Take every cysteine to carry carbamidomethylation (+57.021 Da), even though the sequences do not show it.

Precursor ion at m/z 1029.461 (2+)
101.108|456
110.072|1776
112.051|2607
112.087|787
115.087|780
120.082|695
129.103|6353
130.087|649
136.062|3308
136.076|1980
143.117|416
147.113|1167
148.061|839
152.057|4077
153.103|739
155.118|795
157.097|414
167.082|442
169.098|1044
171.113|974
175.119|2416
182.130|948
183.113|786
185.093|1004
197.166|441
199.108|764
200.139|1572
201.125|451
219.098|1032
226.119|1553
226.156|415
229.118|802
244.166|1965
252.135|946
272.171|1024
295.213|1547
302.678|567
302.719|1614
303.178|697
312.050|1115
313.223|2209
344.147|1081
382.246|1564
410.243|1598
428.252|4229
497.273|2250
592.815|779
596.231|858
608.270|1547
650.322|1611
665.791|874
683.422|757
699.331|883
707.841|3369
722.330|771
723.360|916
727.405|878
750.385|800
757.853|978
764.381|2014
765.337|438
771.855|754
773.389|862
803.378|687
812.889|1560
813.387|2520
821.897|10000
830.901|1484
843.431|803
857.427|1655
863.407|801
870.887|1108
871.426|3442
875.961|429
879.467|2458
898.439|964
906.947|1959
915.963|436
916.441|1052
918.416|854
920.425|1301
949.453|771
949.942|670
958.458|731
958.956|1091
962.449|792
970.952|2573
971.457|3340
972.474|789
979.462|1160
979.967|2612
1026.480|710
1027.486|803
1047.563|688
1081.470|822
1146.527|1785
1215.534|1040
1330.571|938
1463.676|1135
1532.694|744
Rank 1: KAIDS(ph)PERPAHDDLDVAE
Confidence: very high, 99%
Chemical formula: C83H133N24O35P | Theoretical neutral mass: 2056.9103 Da | Protein: RRM domain-containing protein (NCU03990, V5INA7) | Order not fixed by the main ion series: K1-A2, P6-R8, P9-D15
Fragment annotation:
m/z 148.06: y1
m/z 219.10: y2
m/z 1081.47: y10
m/z 1463.68: y13
m/z 200.14: b2
m/z 313.22: b3
m/z 428.25: b4
m/z 870.89: b15^2
m/z 920.43: b16^2
m/z 1532.69: y14-H3PO4
m/z 916.44: y17-H3PO4^2
m/z 182.13: b2-H2O
m/z 183.11: b2-NH3
m/z 295.21: b3-H2O
m/z 410.24: b4-H2O
m/z 497.27: b5-H3PO4
m/z 723.36: b7-H3PO4
m/z 879.47: b8-H3PO4
m/z 1047.56: b10-H3PO4
m/z 592.82: b11-H3PO4^2
m/z 650.32: b12-H3PO4^2
m/z 707.84: b13-H3PO4^2
m/z 764.38: b14-H3PO4^2
m/z 821.90: b15-H3PO4^2
m/z 871.43: b16-H3PO4^2
m/z 906.95: b17-H3PO4^2
m/z 101.11: a1
m/z 344.15: int. DDL
m/z 110.07: H immonium
m/z 112.09: R-NH3 immonium

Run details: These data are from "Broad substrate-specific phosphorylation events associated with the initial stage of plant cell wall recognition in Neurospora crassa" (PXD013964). The analysed material came from Neurospora crassa. Sample details: strain: FGSC 2489; genotype: wild type; medium: Vogel's salts, pre-grown on 2% sucrose; treatment: D-xylose; dose: 2 mM; time: 2 minute; extract: IMAC phosphopeptide enrichment. The protease here was trypsin. The instrument was Q Exactive.